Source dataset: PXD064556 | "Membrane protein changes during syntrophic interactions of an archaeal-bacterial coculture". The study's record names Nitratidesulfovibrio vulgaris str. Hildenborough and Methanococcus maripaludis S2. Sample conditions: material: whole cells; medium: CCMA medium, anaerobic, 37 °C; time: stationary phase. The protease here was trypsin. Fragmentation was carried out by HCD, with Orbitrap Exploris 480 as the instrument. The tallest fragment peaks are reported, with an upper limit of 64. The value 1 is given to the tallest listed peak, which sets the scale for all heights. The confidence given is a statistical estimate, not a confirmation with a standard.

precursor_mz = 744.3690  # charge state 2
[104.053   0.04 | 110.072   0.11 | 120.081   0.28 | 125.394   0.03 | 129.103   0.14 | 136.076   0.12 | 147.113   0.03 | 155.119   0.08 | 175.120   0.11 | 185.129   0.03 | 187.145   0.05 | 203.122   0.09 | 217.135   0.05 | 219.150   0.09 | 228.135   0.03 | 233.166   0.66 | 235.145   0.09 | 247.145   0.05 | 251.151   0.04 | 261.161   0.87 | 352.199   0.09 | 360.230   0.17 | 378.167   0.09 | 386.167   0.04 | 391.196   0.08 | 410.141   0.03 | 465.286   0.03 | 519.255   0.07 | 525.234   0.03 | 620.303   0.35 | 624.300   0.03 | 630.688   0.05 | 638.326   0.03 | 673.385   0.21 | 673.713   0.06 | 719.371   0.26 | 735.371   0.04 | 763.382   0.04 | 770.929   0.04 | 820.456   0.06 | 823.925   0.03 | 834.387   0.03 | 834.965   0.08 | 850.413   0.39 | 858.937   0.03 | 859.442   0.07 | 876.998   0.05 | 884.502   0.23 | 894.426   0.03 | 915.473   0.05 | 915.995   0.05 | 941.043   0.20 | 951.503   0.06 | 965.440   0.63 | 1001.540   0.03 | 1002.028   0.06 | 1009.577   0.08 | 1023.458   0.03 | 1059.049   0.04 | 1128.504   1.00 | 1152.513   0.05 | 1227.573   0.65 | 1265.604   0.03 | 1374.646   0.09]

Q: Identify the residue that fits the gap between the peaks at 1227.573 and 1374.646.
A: Measured gap 147.073 versus residue mass 147.068: a match to phenylalanine (F).

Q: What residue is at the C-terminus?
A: R, arginine.

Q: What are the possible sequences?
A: IFVYDMVTQSER
How sure: 0.99
Other contenders: none

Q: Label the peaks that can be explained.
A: 104.053: Imm-M, 120.081: Imm-F, 136.076: Imm-Y, 175.120: y1, 219.150: internal FV-CO, 233.166: a2, 247.145: internal FV, 261.161: b2, 360.230: b3, 378.167: internal VYD, 391.196: y3, 410.141: internal YDM, 519.255: y4, 525.234: internal FVYD, 620.303: y5, 638.326: b5, 719.371: y6, 850.413: y7, 965.440: y8, 1128.504: y9, 1227.573: y10, 1374.646: y11

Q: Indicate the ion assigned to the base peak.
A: Peak m/z 1128.504 -> y9: the last 9 residues (YDMVTQSER), charge 1+.

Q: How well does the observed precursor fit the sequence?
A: The m/z calculates to 744.3636, so the error is +7.3 ppm.